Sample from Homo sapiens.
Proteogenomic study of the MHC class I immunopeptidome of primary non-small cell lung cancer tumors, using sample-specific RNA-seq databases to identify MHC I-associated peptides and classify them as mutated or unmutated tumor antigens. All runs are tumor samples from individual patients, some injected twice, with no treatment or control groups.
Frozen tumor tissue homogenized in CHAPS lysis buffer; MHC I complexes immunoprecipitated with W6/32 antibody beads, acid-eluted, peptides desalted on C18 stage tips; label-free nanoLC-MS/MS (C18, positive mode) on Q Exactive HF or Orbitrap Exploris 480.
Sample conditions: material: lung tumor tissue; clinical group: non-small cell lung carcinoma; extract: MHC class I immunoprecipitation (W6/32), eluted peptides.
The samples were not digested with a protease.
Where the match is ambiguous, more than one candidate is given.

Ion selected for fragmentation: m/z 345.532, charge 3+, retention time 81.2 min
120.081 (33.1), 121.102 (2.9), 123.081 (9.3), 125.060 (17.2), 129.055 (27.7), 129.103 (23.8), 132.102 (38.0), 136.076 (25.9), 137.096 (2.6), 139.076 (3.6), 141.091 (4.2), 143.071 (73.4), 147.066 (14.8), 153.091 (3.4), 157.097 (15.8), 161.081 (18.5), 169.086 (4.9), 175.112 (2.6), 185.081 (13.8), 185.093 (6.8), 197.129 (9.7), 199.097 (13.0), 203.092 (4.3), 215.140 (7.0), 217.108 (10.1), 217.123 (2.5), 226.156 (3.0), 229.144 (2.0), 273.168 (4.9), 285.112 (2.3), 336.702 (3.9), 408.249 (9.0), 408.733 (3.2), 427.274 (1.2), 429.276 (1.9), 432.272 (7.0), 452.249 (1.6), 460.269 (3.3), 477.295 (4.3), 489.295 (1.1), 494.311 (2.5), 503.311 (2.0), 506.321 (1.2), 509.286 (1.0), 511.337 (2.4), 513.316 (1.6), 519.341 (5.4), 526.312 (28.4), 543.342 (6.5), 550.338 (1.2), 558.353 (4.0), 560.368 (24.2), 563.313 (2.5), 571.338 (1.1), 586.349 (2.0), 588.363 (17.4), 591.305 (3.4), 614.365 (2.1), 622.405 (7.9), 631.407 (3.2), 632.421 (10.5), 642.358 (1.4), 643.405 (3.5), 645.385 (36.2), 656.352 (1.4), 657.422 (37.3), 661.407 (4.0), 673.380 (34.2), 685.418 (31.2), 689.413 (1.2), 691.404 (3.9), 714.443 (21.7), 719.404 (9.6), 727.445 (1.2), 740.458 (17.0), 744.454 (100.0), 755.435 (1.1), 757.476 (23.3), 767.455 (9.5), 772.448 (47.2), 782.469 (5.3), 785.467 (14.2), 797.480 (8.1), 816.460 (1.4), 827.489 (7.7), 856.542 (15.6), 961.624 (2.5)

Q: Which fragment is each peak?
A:
132.102,y1
509.286,y4
185.093,b2
157.097,b3^2
526.312,b5
673.380,b6
772.448,b7
452.249,b8^2
656.352,b6-NH3
645.385,a6
744.454,a7
460.269,internal GRFV
489.295,internal KGRF
586.349,internal PKGRF
685.418,internal PKGRFV
120.081,imm. F

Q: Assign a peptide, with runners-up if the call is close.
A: SPKGRFVML, probability 98%

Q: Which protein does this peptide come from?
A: F-box only protein 7 (FBXO7, Q9Y3I1), residues 406 to 414.